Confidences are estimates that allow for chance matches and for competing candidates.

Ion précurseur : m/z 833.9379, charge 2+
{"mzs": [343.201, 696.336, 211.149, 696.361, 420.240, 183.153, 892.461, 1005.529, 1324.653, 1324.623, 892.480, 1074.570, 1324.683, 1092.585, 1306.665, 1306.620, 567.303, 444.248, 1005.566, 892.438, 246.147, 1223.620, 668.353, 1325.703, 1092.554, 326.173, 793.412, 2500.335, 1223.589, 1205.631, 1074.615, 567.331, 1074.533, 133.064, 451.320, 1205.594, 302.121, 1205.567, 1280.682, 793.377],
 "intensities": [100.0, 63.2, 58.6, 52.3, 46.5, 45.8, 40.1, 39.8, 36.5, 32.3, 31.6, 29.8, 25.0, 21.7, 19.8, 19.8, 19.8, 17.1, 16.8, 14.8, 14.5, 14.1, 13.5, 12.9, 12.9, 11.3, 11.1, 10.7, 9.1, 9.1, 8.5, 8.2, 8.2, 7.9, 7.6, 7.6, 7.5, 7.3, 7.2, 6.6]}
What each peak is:
133.064	y1 +N
246.147	y2 +L
343.201	y3 +P
444.248	y4 +T
420.240	b1 +[iTRAQ8plex]-D
567.303	b2 +F
696.361	b3 +E
793.412	b4 +P
892.480	b5 +V
1005.566	b6 +L
1092.585	b7 +S
1223.620	b8 +M
1324.683	b9 +T
326.173	y3-17
1074.570	b7-18
1205.631	b8-18
1306.665	b9-18
668.353	a3
Matches:
1. [iTRAQ8plex]-DFEPVLSMTPLN, 0.99
Formula: C68[13C]7H119N16[15N]O23S
Calculated monoisotopic mass: 1665.8591 Da
Error: +1.3 ppm
Intensity explained: 50%
Bond coverage: 11 of 11
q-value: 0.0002
Neutral mass: 1665.861 Da
Residues whose order the peaks leave open: none

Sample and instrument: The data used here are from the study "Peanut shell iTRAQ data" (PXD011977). Sample origin: Arachis hypogaea. Sample conditions: run type: fraction series; material: shell; extract: high-pH reversed-phase peptide fraction; itraq channels: mixed treatment conditions. Digestion: trypsin. Acquisition instrument: TripleTOF 5600.